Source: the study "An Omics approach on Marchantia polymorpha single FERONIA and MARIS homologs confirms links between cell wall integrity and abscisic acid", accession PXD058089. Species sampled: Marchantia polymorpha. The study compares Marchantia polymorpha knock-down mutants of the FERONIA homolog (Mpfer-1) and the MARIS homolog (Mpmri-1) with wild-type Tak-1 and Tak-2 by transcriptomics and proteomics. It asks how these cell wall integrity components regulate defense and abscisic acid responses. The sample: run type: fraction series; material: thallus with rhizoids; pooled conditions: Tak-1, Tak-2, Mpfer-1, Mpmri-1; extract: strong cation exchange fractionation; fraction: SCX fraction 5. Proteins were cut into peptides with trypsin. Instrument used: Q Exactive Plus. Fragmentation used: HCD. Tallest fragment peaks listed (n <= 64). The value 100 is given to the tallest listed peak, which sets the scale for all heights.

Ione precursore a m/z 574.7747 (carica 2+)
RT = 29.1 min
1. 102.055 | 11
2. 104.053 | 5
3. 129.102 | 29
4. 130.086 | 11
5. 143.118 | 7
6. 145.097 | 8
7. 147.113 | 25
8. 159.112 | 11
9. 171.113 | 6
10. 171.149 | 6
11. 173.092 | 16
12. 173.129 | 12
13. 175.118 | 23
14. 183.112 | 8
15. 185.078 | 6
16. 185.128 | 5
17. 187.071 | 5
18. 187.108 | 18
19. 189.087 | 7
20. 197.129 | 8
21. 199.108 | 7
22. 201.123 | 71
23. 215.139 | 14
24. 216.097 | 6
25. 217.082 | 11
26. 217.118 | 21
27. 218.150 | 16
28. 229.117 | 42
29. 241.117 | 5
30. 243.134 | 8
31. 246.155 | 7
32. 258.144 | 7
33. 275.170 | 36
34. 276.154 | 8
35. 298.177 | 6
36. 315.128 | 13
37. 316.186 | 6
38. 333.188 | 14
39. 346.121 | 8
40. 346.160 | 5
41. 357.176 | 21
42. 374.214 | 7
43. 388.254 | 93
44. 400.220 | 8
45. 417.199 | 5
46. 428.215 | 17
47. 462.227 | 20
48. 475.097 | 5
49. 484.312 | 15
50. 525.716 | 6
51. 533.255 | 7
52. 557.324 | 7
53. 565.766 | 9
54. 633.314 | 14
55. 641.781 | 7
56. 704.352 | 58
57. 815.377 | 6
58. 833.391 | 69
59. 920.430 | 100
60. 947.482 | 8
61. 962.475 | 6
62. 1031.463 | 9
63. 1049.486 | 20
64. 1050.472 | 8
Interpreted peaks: y1 = 175.118; y2 = 246.155; y3 = 333.188; y4 = 462.227; y6 = 704.352; y7 = 833.391; y7 2+ = 417.199; y8 = 920.430; y9 = 1049.486; b2 = 229.117; y7-H2O = 815.377; y9-H2O = 1031.463; a2 = 201.123; parent-H2O 2+ = 565.766; int. ES-CO = 189.087; int. EL-CO = 215.139; int. ES = 217.082; int. EL = 243.134; int. ESE = 346.121; imm(E) = 102.055
Shortlist:
  VESEELESAR (0.99)
Modified residues: none; Molecular formula: C46H77N13O21; Calculated monoisotopic mass: 1147.5357 Da; Error: -0.7 ppm; Intensity explained: 48%; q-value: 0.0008; Protein match: GYF domain-containing protein (AXG93_1962s1710, A0A176WEG7); Residues: 722-731; Taxon: Marchantia polymorpha; Measured neutral mass: 1147.535 Da